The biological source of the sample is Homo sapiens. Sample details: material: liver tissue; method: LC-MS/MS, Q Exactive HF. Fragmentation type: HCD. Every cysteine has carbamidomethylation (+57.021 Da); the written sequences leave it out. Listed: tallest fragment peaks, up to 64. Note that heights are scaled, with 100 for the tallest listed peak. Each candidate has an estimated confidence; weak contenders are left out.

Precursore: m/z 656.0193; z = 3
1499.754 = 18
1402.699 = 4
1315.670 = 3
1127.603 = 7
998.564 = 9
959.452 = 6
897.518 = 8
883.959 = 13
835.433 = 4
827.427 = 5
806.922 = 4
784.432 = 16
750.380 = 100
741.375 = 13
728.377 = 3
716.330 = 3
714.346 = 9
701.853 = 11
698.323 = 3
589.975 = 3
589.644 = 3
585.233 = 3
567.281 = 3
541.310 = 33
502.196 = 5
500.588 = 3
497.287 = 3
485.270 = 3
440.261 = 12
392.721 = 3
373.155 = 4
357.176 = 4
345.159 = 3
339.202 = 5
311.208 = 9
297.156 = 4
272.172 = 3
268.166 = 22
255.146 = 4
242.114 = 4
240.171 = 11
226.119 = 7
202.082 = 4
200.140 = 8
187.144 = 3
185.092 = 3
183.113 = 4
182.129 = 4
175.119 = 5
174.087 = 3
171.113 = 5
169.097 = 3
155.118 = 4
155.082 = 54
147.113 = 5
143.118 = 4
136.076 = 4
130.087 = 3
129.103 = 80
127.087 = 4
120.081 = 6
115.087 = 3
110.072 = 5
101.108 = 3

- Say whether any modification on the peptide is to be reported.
  The answer is no.

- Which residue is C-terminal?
  Arginine, symbol R.

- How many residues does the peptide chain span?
  Residues: 19.

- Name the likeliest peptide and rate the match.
  KAPGIPSGMETLKDTPAPR
Match confidence: 0.99

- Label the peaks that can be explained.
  {"a1": 101.108, "internal-PG-CO": 127.087, "internal-GI-CO": 143.118, "internal-PG": 155.082, "b4-NH3++": 169.097, "internal-GI": 171.113, "y1": 175.119, "b2-H2O": 182.129, "b2-NH3": 183.113, "internal-PS": 185.092, "b2": 200.140, "internal-APG": 226.119, "internal-PSG": 242.114, "y2-NH3": 255.146, "internal-PGI": 268.166, "y2": 272.172, "internal-APGI": 339.202, "internal-PSGM": 373.155, "y7++": 392.721, "y4": 440.261, "internal-PSGME": 502.196, "y5": 541.310, "y17+++": 589.644, "y17+++ isotope": 589.975, "y13++": 701.853, "y14-H2O++": 741.375, "y14++": 750.380, "y7": 784.432, "y15++": 806.922, "y16++": 835.433, "y17++": 883.959, "y8": 897.518, "y9": 998.564, "y10": 1127.603, "y12": 1315.670, "y13": 1402.699, "y14": 1499.754}